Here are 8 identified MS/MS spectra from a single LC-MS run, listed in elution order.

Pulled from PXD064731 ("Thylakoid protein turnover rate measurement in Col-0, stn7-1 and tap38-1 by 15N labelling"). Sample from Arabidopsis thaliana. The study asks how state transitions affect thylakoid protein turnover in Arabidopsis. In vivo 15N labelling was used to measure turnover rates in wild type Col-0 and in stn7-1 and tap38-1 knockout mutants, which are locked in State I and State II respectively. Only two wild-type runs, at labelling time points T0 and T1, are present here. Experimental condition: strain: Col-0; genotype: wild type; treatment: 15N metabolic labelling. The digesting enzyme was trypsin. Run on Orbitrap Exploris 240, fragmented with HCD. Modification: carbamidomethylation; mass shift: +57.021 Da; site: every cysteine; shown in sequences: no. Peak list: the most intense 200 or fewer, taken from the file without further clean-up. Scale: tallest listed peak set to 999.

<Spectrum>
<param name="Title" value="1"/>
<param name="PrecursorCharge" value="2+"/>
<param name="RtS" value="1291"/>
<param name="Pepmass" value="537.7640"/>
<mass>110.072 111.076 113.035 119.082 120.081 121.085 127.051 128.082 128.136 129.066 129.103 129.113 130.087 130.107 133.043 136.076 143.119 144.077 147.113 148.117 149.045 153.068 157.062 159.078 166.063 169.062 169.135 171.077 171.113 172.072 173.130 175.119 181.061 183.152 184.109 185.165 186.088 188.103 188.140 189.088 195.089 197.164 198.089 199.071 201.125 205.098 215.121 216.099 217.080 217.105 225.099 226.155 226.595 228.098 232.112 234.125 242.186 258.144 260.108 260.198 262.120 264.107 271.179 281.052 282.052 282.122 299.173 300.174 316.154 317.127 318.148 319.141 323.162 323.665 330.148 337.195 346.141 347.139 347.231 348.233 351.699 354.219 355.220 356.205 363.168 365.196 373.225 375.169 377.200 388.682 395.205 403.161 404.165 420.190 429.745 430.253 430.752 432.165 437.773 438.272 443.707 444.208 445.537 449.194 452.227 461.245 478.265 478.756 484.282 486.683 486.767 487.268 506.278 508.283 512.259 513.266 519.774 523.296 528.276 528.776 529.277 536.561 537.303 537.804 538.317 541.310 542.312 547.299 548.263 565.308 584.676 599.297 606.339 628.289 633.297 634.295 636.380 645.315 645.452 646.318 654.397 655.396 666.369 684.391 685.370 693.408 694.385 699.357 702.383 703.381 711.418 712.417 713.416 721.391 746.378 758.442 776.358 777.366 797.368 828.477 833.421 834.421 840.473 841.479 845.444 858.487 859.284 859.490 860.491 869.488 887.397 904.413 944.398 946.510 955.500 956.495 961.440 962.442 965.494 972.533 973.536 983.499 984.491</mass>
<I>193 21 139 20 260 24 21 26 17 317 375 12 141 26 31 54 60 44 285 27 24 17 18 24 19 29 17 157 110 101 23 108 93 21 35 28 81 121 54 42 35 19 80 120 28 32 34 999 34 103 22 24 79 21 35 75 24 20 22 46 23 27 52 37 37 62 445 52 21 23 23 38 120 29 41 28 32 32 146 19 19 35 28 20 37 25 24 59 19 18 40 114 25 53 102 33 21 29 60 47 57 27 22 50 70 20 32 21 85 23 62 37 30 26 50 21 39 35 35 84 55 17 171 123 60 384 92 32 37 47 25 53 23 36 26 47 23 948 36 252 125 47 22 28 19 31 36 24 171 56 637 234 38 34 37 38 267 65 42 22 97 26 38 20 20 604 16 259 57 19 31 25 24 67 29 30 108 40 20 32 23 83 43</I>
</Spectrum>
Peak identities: 175.119 (y1), 449.194 (y3), 548.263 (y4), 645.315 (y5), 323.162 (y5^2), 776.358 (y6), 388.682 (y6^2), 904.413 (y7), 961.440 (y8), 171.113 (b2), 299.173 (b3), 432.165 (y3-NH3), 628.289 (y5-NH3), 887.397 (y7-NH3), 143.119 (a2), 271.179 (a3), 317.127 (int(GQM)), 129.113 (imm. R), 133.043 (imm. C(cam)), 300.174 (b3+i), 323.665 (y5^2+i), 646.318 (y5+i), 777.366 (y6+i), 962.442 (y8+i)
First choice: LGQMPVNCR
Conf.: 0.99
Chemical formula: C43H75N15O13S2; Cleavages seen: 7 of 8; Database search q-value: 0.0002

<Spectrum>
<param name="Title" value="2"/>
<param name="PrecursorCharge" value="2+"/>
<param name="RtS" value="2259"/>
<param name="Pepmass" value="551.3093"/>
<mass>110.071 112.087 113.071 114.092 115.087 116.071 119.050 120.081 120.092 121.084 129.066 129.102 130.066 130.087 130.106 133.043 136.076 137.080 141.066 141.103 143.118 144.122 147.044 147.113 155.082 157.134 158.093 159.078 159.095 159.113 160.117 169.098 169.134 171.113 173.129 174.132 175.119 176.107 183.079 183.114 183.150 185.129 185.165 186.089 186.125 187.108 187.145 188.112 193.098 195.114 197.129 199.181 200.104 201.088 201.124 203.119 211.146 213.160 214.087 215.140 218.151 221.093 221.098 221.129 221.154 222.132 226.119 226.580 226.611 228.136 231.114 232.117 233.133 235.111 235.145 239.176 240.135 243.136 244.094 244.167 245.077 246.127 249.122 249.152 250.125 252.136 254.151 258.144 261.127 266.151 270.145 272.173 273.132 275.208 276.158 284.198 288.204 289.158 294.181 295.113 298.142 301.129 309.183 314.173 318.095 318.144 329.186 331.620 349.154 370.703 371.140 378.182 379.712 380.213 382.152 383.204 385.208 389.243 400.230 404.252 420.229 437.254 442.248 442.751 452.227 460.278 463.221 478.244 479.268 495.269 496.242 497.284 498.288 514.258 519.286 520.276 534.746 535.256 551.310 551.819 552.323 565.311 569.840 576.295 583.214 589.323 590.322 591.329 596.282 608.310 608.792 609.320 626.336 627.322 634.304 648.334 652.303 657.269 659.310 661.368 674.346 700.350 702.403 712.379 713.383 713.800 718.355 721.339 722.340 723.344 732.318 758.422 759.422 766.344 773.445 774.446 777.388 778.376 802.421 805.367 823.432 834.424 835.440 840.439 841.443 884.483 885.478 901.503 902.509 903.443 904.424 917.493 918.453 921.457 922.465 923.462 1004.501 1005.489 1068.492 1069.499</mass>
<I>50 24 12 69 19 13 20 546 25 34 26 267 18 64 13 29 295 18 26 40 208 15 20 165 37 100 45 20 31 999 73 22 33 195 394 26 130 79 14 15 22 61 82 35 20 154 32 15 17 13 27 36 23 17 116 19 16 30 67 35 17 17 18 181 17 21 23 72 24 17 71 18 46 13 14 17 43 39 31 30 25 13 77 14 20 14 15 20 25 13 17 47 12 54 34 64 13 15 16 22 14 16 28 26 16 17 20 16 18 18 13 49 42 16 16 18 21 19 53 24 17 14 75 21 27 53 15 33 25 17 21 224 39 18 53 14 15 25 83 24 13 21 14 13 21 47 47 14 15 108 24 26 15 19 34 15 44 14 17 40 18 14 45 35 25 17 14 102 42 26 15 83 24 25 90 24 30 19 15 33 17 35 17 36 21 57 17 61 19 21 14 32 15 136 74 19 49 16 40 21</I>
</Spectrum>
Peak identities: 147.113 (y1), 276.158 (y2), 389.243 (y3), 460.278 (y4), 589.323 (y5), 702.403 (y6), 773.445 (y7), 901.503 (y8), 201.124 (b2), 329.186 (b3), 129.102 (y1-H2O), 130.087 (y1-NH3), 258.144 (y2-H2O), 884.483 (y8-NH3), 442.248 (y8-H2O^2), 183.114 (b2-H2O), 173.129 (a2), 551.310 (precursor^2), 130.106 (y1-H2O+i), 174.132 (a2+i), 442.751 (y8-H2O^2+i), 774.446 (y7+i), 902.509 (y8+i)
First choice: SLQALEAIEK
Conf.: 0.99
Chemical formula: C48H84N12O17; Cleavages seen: 8 of 9; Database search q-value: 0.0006; Organism: Arabidopsis thaliana

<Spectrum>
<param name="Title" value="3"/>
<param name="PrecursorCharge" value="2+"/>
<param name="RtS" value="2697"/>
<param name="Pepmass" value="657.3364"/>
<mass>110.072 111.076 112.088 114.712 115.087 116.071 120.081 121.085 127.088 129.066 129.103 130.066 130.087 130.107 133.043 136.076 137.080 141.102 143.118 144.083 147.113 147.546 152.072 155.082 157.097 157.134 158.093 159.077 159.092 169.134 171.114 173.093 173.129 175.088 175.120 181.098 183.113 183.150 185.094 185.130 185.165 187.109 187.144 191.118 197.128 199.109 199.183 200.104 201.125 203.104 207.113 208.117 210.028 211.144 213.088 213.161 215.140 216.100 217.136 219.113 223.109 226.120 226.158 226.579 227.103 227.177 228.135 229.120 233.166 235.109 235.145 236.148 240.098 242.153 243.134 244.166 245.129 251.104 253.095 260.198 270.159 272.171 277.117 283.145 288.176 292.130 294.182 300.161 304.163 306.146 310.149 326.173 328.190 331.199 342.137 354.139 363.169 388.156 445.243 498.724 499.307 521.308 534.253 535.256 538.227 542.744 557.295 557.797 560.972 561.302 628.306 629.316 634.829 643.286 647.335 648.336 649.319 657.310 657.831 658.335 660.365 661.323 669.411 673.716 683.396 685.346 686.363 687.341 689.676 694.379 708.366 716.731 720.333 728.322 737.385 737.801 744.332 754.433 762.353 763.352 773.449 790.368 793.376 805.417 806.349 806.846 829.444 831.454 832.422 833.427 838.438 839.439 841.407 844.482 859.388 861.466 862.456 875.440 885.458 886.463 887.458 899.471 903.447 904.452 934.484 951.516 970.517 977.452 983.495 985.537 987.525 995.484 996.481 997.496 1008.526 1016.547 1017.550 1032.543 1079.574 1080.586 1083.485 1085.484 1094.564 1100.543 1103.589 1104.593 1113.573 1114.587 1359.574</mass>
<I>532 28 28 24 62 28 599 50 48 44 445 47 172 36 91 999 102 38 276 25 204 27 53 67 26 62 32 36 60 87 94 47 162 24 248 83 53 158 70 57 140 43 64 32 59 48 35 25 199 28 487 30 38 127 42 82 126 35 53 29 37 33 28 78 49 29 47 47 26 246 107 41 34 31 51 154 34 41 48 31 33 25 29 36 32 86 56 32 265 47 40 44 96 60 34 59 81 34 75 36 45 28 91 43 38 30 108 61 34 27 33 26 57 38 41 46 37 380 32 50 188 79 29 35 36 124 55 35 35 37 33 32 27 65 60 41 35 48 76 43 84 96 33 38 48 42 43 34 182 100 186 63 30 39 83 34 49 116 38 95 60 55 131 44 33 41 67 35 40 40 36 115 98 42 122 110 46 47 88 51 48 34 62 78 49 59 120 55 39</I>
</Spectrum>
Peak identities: 147.113 (y1), 294.182 (y2), 521.308 (y4), 737.385 (y6), 838.438 (y7), 951.516 (y8), 1079.574 (y10), 235.109 (b2), 306.146 (b3), 363.169 (b4), 793.376 (b8), 129.103 (y1-H2O), 130.087 (y1-NH3), 934.484 (y8-NH3), 207.113 (a2), 648.336 (precursor-H2O^2), 120.081 (imm. F), 121.085 (imm. F+i), 130.107 (y1-H2O+i), 208.117 (a2+i), 839.439 (y7+i), 1080.586 (y10+i)
First choice: SFAGLTSEQVFK
Conf.: 0.90
Chemical formula: C60H92N14O19; Cleavages seen: 8 of 11; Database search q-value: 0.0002; Organism: Arabidopsis thaliana

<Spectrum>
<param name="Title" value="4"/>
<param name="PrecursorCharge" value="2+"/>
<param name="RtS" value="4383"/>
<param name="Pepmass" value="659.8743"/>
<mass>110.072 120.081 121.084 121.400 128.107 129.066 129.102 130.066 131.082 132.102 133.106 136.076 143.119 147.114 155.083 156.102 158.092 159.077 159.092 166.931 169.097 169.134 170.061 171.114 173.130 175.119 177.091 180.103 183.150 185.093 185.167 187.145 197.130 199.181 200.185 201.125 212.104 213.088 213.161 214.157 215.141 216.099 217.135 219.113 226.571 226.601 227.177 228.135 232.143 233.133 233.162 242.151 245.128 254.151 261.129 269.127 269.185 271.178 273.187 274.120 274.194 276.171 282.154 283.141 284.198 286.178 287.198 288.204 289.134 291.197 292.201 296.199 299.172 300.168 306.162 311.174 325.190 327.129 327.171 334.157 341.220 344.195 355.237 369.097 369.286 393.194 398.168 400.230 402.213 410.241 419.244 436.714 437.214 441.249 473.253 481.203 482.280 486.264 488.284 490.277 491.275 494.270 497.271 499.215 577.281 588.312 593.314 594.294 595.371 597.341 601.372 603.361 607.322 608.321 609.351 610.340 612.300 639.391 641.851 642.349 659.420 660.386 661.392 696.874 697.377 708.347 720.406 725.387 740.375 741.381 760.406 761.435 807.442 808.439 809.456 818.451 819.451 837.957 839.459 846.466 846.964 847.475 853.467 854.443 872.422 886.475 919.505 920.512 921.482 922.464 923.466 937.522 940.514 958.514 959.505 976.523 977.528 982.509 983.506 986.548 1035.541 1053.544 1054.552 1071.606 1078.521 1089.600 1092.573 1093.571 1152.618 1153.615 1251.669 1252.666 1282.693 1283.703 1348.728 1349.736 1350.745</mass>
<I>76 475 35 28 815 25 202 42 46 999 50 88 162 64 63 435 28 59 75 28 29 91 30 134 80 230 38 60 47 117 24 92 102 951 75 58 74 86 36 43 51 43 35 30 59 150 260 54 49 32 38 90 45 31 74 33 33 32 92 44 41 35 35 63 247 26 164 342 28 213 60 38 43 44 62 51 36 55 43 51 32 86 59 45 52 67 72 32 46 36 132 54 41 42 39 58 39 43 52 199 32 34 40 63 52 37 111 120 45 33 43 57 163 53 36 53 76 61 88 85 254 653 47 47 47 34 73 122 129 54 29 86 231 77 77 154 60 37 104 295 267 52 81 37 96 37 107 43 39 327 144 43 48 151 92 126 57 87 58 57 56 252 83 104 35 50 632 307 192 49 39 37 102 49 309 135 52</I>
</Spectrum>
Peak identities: 175.119 (y1), 288.204 (y2), 607.322 (y5), 720.406 (y6), 807.442 (y7), 922.464 (y8), 1092.573 (y10), 227.177 (b2), 284.198 (b3), 158.092 (y1-NH3), 271.178 (y2-NH3), 199.181 (a2), 120.081 (imm. F), 121.084 (imm. F+i), 200.185 (a2+i), 608.321 (y5+i), 808.439 (y7+i), 923.466 (y8+i), 1093.571 (y10+i)
First choice: LIGIDSLGFDLR
Conf.: 0.99
Chemical formula: C60H99N15O18; Cleavages seen: 8 of 11; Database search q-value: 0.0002
Another precursor seems to contribute: LLQLVQPTFQDVLGHLR (3+), giving 355.237 (b3), 595.371 (y5), 937.522 (y8), 1282.693 (y11), 1283.703 (b11)

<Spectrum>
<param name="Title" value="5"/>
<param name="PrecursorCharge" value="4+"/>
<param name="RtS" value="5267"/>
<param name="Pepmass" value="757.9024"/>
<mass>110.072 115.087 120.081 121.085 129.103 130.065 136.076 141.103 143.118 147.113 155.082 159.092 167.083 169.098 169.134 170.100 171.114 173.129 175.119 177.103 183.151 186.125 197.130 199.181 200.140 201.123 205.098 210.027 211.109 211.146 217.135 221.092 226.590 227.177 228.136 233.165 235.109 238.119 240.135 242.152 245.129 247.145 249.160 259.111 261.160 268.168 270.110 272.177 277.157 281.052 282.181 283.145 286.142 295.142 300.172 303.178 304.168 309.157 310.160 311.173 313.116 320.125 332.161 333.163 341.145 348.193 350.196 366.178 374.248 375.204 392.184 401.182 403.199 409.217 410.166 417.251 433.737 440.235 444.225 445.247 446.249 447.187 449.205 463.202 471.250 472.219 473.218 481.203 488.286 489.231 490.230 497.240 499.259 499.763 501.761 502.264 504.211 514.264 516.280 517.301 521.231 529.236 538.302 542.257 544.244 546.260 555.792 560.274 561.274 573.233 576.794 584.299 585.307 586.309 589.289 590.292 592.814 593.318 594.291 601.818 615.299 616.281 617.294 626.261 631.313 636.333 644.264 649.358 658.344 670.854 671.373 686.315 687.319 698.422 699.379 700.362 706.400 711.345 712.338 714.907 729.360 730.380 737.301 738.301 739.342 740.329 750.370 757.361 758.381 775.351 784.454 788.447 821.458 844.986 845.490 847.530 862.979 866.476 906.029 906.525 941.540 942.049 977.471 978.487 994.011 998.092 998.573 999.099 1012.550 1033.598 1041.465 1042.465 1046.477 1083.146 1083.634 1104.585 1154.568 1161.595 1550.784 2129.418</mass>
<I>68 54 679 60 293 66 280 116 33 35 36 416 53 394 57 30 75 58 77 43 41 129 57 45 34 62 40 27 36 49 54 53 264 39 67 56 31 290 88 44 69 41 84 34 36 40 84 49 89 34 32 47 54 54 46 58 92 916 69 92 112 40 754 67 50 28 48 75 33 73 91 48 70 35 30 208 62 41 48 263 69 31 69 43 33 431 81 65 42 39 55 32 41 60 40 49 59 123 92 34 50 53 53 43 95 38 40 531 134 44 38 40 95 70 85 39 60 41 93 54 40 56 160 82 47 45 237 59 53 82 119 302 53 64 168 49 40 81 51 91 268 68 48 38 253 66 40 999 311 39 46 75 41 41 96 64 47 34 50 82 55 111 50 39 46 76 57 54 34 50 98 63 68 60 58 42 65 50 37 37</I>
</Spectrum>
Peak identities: 175.119 (y1), 303.178 (y3), 440.235 (y4), 750.370 (y6), 449.205 (y7^2), 1041.465 (y9), 521.231 (y9^2), 409.217 (b7^2), 501.761 (b9^2), 601.818 (b11^2), 714.907 (b13^2), 788.447 (b14^2), 844.986 (b15^2), 489.231 (y9-CH4SO^2), 211.146 (b2-NH3), 445.247 (b4-NH3), 516.280 (b5-NH3), 592.814 (b11-H2O^2), 649.358 (b12-H2O^2), 706.400 (b13-NH3^2), 110.072 (imm. H), 120.081 (imm. F), 136.076 (imm. Y), 159.092 (imm. W), 121.085 (imm. F+i), 446.249 (b4-NH3+i), 502.264 (b9^2+i), 593.318 (b11-H2O^2+i), 1042.465 (y9+i)
First choice: KVFSAHFGQLSIIFLWLSGM[+15.9949]YFHGAR
Conf.: 0.90
Chemical formula: C146H210N36O33S; Cleavages seen: 12 of 25; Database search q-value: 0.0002

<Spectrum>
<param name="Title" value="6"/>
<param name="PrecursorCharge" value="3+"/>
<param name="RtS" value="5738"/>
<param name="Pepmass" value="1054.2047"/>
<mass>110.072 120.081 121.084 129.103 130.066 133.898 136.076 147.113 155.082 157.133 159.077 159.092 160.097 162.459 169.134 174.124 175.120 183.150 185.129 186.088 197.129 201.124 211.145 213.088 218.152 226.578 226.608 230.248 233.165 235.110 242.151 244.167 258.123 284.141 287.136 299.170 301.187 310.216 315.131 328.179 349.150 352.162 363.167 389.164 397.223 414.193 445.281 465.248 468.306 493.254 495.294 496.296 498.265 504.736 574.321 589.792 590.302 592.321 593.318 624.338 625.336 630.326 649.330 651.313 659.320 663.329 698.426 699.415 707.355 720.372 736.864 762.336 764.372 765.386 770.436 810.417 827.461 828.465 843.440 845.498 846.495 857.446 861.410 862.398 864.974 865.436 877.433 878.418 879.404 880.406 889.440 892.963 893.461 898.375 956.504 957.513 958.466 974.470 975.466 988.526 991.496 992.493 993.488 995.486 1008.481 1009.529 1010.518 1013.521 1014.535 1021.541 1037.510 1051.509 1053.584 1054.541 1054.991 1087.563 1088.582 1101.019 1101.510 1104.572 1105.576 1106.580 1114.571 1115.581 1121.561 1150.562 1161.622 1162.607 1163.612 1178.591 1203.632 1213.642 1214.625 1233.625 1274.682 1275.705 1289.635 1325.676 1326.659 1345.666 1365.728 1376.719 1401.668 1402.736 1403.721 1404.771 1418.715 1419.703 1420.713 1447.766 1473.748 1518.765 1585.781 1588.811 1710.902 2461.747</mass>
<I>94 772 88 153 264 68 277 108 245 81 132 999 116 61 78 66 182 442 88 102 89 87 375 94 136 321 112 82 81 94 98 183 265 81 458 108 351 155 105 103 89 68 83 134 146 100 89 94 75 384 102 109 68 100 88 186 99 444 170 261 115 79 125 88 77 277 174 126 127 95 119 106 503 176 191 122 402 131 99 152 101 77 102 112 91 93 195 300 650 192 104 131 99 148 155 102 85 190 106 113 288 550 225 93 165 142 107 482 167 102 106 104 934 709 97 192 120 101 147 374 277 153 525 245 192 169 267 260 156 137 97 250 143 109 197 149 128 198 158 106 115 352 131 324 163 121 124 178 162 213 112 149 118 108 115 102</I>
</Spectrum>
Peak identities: 147.113 (y1), 218.152 (y2), 445.281 (y4), 574.321 (y5), 770.436 (y7), 827.461 (y8), 956.504 (y9), 1013.521 (y10), 1114.571 (y11), 1213.642 (y12), 1376.719 (y13), 1447.766 (y14), 328.179 (b3), 659.320 (b6), 877.433 (b8), 1008.481 (b9), 504.736 (b9^2), 1121.561 (b10), 1178.591 (b11), 589.792 (b11^2), 663.329 (b12^2), 736.864 (b13^2), 1585.781 (b14), 857.446 (b15^2), 892.963 (b16^2), 974.470 (b17^2), 129.103 (y1-H2O), 201.124 (y2-NH3), 498.265 (y10-H2O^2), 299.170 (int(NLA)), 363.167 (int(QAY)), 465.248 (int(LGFF)), 624.338 (int(PVENLA)), 120.081 (imm. F), 136.076 (imm. Y), 121.084 (imm. F+i), 625.336 (int(PVENLA)+i), 828.465 (y8+i), 893.461 (b16^2+i), 957.513 (y9+i), 1115.581 (y11+i)
First choice: NGRLAM[+15.9949]FAMLGFFIQAYVTGEGPVENLAK
Conf.: 0.95
Chemical formula: C144H222N36O40S2; Cleavages seen: 21 of 28; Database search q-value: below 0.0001
Another precursor seems to contribute: FSNYEAWLSDPTHIGPSAQVVWPIVGQEILNGDVGGGFR (4+), giving 175.120 (y1), 235.110 (b2), 349.150 (b3), 493.254 (y5), 592.321 (y6), 764.372 (y8), 898.375 (b7), 991.496 (y10), 1233.625 (y12)

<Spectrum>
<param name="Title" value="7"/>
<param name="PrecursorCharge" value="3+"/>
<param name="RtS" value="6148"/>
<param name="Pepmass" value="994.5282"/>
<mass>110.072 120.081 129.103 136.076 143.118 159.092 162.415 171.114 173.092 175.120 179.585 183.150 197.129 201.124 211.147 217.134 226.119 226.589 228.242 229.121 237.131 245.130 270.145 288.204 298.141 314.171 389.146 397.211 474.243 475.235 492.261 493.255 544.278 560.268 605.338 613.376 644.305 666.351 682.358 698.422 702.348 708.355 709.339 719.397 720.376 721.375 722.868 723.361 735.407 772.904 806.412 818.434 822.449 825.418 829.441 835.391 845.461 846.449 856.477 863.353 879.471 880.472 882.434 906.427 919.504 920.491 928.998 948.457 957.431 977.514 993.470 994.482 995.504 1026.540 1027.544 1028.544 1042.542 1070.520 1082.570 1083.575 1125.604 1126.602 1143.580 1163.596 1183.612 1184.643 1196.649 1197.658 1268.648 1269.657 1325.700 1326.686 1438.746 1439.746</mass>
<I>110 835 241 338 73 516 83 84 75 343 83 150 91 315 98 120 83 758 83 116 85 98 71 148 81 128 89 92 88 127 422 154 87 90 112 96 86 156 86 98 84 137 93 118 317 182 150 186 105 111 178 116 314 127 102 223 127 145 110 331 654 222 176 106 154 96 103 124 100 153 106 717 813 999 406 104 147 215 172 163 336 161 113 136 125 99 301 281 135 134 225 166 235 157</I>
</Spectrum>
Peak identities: 175.120 (y1), 288.204 (y2), 666.351 (y5), 822.449 (y7), 879.471 (y8), 1026.540 (y9), 1125.604 (y10), 1196.649 (y11), 1325.700 (y12), 1438.746 (y13), 957.431 (b9), 1070.520 (b10), 1183.612 (b11), 722.868 (b14^2), 928.998 (b18^2), 226.119 (b2-H2O), 1042.542 (a10), 314.171 (int(LEA)), 110.072 (imm. H), 120.081 (imm. F), 136.076 (imm. Y), 880.472 (y8+i), 1027.544 (y9+i), 1028.544 (y9+2i), 1126.602 (y10+i), 1197.658 (y11+i), 1439.746 (y13+i)
First choice: DKHFDAGSVLLGFGVLEAVFGGVNTYLR
Conf.: 0.99
Chemical formula: C138H209N35O39; Cleavages seen: 14 of 27; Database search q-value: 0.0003

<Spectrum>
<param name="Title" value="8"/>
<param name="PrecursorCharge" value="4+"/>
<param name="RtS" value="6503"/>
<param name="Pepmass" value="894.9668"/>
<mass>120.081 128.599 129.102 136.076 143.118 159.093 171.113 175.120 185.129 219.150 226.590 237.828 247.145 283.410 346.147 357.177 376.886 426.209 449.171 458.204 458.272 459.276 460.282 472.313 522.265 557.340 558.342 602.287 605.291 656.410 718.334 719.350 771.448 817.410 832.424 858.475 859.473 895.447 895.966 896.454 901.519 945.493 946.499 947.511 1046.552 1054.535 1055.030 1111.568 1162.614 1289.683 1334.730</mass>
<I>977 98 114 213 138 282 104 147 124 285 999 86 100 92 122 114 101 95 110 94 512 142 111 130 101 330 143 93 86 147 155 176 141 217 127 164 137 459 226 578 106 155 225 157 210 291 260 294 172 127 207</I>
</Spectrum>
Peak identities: 175.120 (y1), 458.272 (y4), 557.340 (y5), 656.410 (y6), 771.448 (y7), 858.475 (y8), 945.493 (y9), 1046.552 (y10), 247.145 (b2), 718.334 (b7), 817.410 (b8), 219.150 (a2), 143.118 (int(VA-CO)), 171.113 (int(VA)), 185.129 (int(LA)), 357.177 (int(LAGD)), 449.171 (int(FGED)), 120.081 (imm. F), 459.276 (y4+i), 558.342 (y5+i), 859.473 (y8+i)
First choice: VFGEDVAVLAGDALLSFAFEHLASATSSDVVSPVR
Conf.: 0.90
Chemical formula: C161H250N40O52; Cleavages seen: 11 of 34; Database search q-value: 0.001